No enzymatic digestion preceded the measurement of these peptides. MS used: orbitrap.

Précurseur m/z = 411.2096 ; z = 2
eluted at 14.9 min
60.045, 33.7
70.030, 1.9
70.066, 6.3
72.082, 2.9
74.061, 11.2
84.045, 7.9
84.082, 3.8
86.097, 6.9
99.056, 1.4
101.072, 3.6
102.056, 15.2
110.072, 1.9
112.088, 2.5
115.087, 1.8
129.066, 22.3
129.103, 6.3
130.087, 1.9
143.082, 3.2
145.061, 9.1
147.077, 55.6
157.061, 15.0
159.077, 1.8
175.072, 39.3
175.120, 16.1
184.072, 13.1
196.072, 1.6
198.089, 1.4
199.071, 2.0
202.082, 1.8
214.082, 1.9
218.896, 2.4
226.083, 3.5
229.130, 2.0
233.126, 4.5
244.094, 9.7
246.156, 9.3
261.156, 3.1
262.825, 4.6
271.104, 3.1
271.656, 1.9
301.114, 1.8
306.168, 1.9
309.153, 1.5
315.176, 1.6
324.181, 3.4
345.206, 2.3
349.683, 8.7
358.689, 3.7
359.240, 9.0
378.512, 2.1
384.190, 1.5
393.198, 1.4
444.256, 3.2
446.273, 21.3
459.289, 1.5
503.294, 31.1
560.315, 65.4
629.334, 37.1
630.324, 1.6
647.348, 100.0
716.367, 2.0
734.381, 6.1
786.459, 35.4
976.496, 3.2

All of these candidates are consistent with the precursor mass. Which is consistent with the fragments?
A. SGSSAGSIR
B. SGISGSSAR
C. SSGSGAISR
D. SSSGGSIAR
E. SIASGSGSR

Answer: D (SSSGGSIAR).

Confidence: 0.99
Ions assigned: 60.045 a1, 86.097 imm. L/I, 112.088 imm. R-NH3, 145.061 internal SG, 147.077 a2, 157.061 b2-H2O, 175.072 b2, 175.120 y1, 184.072 internal SGG-H2O, 202.082 internal SGG, 229.130 y2-NH3, 244.094 b3-H2O, 246.156 y2, 271.656 y6-H2O++, 301.114 b4-H2O, 315.176 y7-H2O++, 324.181 y7++, 358.689 y8-H2O++, 359.240 y3, 446.273 y4, 503.294 y5, 560.315 y6, 629.334 y7-H2O, 630.324 y7-NH3, 647.348 y7, 716.367 y8-H2O, 734.381 y8